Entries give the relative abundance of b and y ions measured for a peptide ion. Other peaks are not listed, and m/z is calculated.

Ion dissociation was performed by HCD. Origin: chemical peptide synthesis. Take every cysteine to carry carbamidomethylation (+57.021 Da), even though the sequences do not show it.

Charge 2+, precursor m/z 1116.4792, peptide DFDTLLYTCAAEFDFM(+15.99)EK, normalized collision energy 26
(263.10, 4) [b2]; (276.16, 7) [y2]; (378.13, 4) [b3]; (423.19, 12) [y3]; (479.18, 33) [b4];
(570.26, 18) [y4]; (592.26, 63) [b5]; (685.29, 26) [y5]; (705.35, 61) [b6]; (832.35, 33) [y6];
(868.41, 38) [b7]; (961.40, 31) [y7]; (969.46, 21) [b8]; (1032.43, 34) [y8]; (1103.47, 35) [y9];
(1263.50, 47) [y10]; (1364.55, 100) [y11]; (1527.61, 74) [y12]; (1640.70, 24) [y13]

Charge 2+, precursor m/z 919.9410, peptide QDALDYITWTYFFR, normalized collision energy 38
(175.12, 91) [y1]; (244.09, 100) [b2]; (315.13, 87) [b3]; (322.19, 20) [y2]; (469.26, 26) [y3];
(543.24, 5) [b5]; (632.32, 30) [y4]; (733.37, 39) [y5]; (919.45, 74) [y6]; (920.44, 48) [b8];
(1020.49, 78) [y7]; (1133.58, 53) [y8]; (1296.64, 43) [y9]; (1411.67, 28) [y10]

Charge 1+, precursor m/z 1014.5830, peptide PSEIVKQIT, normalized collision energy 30
(185.09, 10) [b2]; (314.13, 79) [b3]; (427.22, 100) [b4]; (489.30, 48) [y4]; (526.29, 60) [b5];
(588.37, 14) [y5]; (654.38, 18) [b6]; (782.44, 83) [b7]; (895.52, 58) [b8]

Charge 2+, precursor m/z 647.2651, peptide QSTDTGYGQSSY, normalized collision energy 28
(182.08, 100) [y1]; (216.10, 11) [b2]; (269.11, 71) [y2]; (356.15, 24) [y3]; (432.17, 9) [b4];
(533.22, 7) [b5]; (541.23, 11) [y5]; (590.24, 12) [b6]; (753.30, 27) [b7]; (761.31, 6) [y7];
(810.33, 16) [b8]; (938.39, 15) [b9]; (1025.42, 11) [b10]; (1112.45, 5) [b11]

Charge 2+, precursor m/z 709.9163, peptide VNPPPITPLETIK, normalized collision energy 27
(214.12, 5) [b2]; (506.31, 4) [y9++]; (554.83, 14) [y10++]; (603.37, 100) [y5]; (700.42, 1) [y6];
(1011.61, 4) [y9]; (1108.66, 5) [y10]; (1205.71, 3) [y11]

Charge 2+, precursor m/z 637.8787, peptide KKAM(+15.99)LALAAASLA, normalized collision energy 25
(203.14, 31) [y2]; (257.20, 1) [b2]; (290.17, 15) [y3]; (361.21, 5) [y4]; (422.26, 5) [b8++];
(432.25, 5) [y5]; (457.78, 19) [b9++]; (475.27, 2) [b4]; (493.30, 36) [b10++]; (503.28, 3) [y6];
(536.81, 100) [b11++]; (588.35, 4) [b5]; (593.35, 77) [b12++]; (616.37, 2) [y7]; (659.39, 7) [b6];
(772.47, 10) [b7]; (843.51, 12) [b8]; (914.55, 12) [b9]; (985.59, 20) [b10]; (1072.62, 24) [b11]

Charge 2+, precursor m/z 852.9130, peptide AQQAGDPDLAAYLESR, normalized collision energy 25
(175.12, 2) [y1]; (200.10, 39) [b2]; (262.15, 10) [y2]; (328.16, 40) [b3]; (391.19, 11) [y3];
(399.20, 26) [b4]; (456.22, 6) [b5]; (504.28, 15) [y4]; (567.79, 7) [y10++]; (571.25, 35) [b6];
(667.34, 17) [y5]; (738.38, 18) [y6]; (753.37, 31) [y14++]; (783.33, 2) [b8]; (809.42, 18) [y7];
(817.39, 3) [y15++]; (896.41, 5) [b9]; (922.50, 9) [y8]; (967.45, 5) [b10]; (1037.53, 3) [y9];
(1038.49, 4) [b11]; (1134.58, 100) [y10]; (1201.55, 3) [b12]; (1249.61, 12) [y11]; (1306.63, 40) [y12];
(1314.63, 2) [b13]; (1377.66, 29) [y13]; (1505.72, 11) [y14]

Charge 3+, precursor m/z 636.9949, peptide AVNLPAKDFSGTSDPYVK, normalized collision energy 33
(147.11, 13) [y1]; (171.11, 41) [b2]; (246.18, 18) [y2]; (285.16, 73) [b3]; (398.24, 6) [b4];
(409.24, 5) [y3]; (506.30, 100) [y4]; (621.32, 5) [y5]; (672.33, 9) [y12++]; (707.85, 3) [y13++];
(708.36, 17) [y6]; (756.37, 36) [y14++]; (812.91, 5) [y15++]; (866.43, 20) [y8]; (869.94, 5) [y16++];
(953.46, 14) [y9]; (956.52, 3) [b9]; (1100.53, 8) [y10]; (1215.55, 14) [y11]; (1343.65, 2) [y12];
(1511.74, 4) [y14]

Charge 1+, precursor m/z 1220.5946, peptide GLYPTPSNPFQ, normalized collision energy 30
(147.08, 10) [y1]; (171.11, 4) [b2]; (294.14, 13) [y2]; (334.18, 12) [b3]; (391.20, 88) [y3];
(505.24, 20) [y4]; (532.28, 5) [b5]; (689.33, 100) [y6]; (830.40, 10) [b8]; (887.43, 53) [y8];
(1050.49, 19) [y9]

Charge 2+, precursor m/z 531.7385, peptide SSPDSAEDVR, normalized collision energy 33
(175.07, 15) [b2]; (175.12, 6) [y1]; (274.19, 78) [y2]; (389.21, 5) [y3]; (444.71, 100) [y8++];
(488.22, 3) [y9++]; (518.26, 7) [y4]; (589.29, 8) [y5]; (676.33, 27) [y6]; (791.35, 25) [y7];
(888.41, 18) [y8]

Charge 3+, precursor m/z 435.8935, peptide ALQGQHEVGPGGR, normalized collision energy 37
(175.12, 21) [y1]; (185.13, 16) [b2]; (193.61, 8) [y4++]; (232.14, 3) [y2]; (289.16, 16) [y3];
(386.21, 34) [y4]; (404.71, 24) [y8++]; (443.24, 100) [y5]; (497.25, 5) [y10++]; (542.30, 93) [y6];
(671.35, 69) [y7]; (808.41, 37) [y8]; (920.46, 1) [b9]; (936.46, 5) [y9]; (993.49, 4) [y10]

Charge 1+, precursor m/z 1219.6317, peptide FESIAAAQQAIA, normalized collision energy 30
(277.12, 100) [b2]; (364.15, 98) [b3]; (402.23, 29) [y4]; (477.23, 25) [b4]; (548.27, 68) [b5];
(619.31, 85) [b6]; (690.35, 59) [b7]; (818.40, 39) [b8]; (946.46, 93) [b9]; (1017.50, 86) [b10]